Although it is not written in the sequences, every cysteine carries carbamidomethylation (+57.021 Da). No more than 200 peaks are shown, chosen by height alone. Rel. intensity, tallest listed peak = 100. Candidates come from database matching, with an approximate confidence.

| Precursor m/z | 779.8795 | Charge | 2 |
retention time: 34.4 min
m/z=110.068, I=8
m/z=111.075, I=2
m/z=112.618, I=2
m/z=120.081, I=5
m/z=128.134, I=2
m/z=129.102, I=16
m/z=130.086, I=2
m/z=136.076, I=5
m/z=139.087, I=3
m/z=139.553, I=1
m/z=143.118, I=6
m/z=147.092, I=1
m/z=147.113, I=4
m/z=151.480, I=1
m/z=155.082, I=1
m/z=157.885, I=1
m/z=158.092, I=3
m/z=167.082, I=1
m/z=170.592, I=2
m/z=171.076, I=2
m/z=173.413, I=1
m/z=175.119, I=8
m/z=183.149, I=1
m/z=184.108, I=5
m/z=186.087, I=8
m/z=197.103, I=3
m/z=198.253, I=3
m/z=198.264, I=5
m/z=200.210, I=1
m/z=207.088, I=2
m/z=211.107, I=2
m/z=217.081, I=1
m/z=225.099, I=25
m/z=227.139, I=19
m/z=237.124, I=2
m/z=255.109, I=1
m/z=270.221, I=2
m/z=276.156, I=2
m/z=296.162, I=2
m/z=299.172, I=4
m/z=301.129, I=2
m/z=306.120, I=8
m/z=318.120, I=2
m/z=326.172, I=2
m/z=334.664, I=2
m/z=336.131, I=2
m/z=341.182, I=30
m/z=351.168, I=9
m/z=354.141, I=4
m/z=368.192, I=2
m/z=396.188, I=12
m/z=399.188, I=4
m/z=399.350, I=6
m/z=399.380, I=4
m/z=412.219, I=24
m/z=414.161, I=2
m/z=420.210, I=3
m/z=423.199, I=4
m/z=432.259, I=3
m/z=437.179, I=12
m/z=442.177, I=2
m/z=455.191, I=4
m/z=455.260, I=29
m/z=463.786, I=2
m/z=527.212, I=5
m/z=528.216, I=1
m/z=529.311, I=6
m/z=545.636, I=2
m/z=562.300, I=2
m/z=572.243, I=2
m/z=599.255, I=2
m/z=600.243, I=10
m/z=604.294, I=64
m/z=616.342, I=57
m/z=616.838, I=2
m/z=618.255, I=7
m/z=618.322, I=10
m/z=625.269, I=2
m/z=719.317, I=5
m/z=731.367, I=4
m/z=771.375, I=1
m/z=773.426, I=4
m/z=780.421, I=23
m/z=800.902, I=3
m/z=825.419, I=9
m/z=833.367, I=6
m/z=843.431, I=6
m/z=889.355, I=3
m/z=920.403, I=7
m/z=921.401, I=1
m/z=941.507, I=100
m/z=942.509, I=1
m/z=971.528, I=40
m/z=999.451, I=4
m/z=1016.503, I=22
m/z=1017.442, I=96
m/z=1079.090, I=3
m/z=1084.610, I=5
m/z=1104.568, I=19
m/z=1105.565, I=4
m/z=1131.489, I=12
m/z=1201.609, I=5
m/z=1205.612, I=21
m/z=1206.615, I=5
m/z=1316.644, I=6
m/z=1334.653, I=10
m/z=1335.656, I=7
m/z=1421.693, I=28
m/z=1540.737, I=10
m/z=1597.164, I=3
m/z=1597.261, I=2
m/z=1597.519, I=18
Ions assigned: 175.12 -> y1; 432.26 -> y4; 529.31 -> y5; 616.34 -> y6; 731.37 -> y7; 941.51 -> y9; 1104.57 -> y10; 1205.61 -> y11; 1334.65 -> y12; 1421.69 -> y13; 225.10 -> b2; 354.14 -> b3; 455.19 -> b4; 618.26 -> b5; 158.09 -> y1-NH3; 1316.64 -> y12-H2O; 207.09 -> b2-H2O; 336.13 -> b3-H2O; 437.18 -> b4-H2O; 600.24 -> b5-H2O; 197.10 -> a2; 771.38 -> precursor-NH3²⁺; 326.17 -> internal PID; 399.19 -> internal DSPV; 136.08 -> immonium Y; 942.51 -> y9 13C; 1105.57 -> y10 13C; 1206.62 -> y11 13C; 1335.66 -> y12 13C
Match: HSETYPIDSPVTGR (very high, 99%)
Modifications: none; Formula: C67H103N19O24; Calculated monoisotopic mass: 1557.7423 Da; Precursor error: +1.4 ppm; Explained intensity: 36%; Bonds covered: 10 of 13; Species: Schistosoma mansoni

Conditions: This one is from Schistosoma mansoni. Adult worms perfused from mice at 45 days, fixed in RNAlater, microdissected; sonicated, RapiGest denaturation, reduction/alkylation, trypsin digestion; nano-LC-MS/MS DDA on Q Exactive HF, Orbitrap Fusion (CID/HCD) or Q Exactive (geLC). Sample conditions: material: esophageal fragment; time: adult, 45 days after mouse infection. Digestion of the proteins employed trypsin.